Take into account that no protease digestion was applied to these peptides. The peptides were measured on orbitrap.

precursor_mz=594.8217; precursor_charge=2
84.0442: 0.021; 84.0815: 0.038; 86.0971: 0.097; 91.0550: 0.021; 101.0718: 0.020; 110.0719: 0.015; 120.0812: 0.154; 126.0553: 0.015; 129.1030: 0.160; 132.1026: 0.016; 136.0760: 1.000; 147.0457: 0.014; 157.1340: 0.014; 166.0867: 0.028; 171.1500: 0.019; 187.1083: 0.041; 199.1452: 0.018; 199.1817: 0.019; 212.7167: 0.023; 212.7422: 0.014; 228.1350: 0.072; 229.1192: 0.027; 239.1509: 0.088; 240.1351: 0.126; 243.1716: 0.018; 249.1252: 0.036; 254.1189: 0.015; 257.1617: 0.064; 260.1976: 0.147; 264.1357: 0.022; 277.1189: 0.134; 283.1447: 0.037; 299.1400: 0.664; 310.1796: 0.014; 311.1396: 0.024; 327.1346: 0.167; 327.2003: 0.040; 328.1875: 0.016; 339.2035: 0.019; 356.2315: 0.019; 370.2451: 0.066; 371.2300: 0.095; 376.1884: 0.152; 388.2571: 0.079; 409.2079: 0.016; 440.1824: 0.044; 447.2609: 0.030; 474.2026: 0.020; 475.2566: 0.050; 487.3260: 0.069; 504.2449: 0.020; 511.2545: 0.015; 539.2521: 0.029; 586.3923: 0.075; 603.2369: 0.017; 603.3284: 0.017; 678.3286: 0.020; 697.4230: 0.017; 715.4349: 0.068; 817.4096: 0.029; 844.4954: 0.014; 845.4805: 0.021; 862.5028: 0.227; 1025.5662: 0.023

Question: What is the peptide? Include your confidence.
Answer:
* YYFEVVQKL	0.99

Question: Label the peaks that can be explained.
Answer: immonium E-H2O = 84.0442 | immonium K-NH3 = 84.0815 | immonium L/I = 86.0971 | immonium Q = 101.0718 | immonium F = 120.0812 | y1 = 132.1026 | immonium Y = 136.0760 | internal-VV-CO = 171.1500 | internal-VV = 199.1452 | internal-VQ = 228.1350 | internal-EV = 229.1192 | y2-NH3 = 243.1716 | internal-FE-CO = 249.1252 | internal-QK = 257.1617 | y2 = 260.1976 | internal-FE = 277.1189 | internal-YF-CO = 283.1447 | a2 = 299.1400 | internal-YF = 311.1396 | b2 = 327.1346 | internal-VVQ = 327.2003 | internal-EVV = 328.1875 | internal-VQK = 356.2315 | y3-H2O = 370.2451 | y3-NH3 = 371.2300 | internal-FEV = 376.1884 | y3 = 388.2571 | internal-YFE = 440.1824 | b3 = 474.2026 | internal-FEVV = 475.2566 | y4 = 487.3260 | internal-YFEV = 539.2521 | y5 = 586.3923 | y6-H2O = 697.4230 | y6 = 715.4349 | y7-H2O = 844.4954 | y7-NH3 = 845.4805 | y7 = 862.5028 | y8 = 1025.5662

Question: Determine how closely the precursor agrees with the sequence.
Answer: The calculated m/z equals 594.8186; accordingly, the error equals +5.2 ppm.

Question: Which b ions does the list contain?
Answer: b2 and b3.

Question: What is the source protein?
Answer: Copine-3 (CPNE3, O75131), residues 67 to 75.